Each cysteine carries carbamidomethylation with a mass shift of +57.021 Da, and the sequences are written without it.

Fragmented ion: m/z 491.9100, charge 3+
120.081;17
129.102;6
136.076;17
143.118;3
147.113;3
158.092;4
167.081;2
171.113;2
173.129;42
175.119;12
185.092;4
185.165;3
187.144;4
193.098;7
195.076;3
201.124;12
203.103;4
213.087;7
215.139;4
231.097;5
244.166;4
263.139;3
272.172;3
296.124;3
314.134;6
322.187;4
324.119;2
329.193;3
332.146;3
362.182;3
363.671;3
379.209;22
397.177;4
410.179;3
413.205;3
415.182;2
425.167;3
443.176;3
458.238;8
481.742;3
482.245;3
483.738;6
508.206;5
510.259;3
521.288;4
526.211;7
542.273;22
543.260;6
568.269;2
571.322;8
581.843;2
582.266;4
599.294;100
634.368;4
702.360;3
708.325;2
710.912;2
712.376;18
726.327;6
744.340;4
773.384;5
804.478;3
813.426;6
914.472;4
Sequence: SIETETTIGYGFR [very likely, 90%]
PTMs: none | Molecular formula: C65H100N16O23 | Mass error: -4.4 ppm | Explained intensity: 71% | Backbone bonds with an ion: 9 of 12 | Precursor neutral mass: 1472.708 Da | Order not shown by the fragments: S1-I2, E3-E5
Peak annotations:
175.119 → y1
322.187 → y2
379.209 → y3
542.273 → y4
599.294 → y5
712.376 → y6
813.426 → y7
914.472 → y8
201.124 → b2
158.092 → y1-NH3
362.182 → y3-NH3
582.266 → y5-NH3
413.205 → b4-H2O
744.340 → b7-H2O
173.129 → a2
143.118 → int IG-CO
171.113 → int IG
185.092 → int TT-H2O
187.144 → int TI-CO
203.103 → int TT
213.087 → int ET-H2O
215.139 → int TI
231.097 → int ET
314.134 → int TET-H2O
332.146 → int TET
120.081 → imm F
136.076 → imm Y

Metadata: The sample comes from Homo sapiens. For these spectra the fragmentation method was HCD.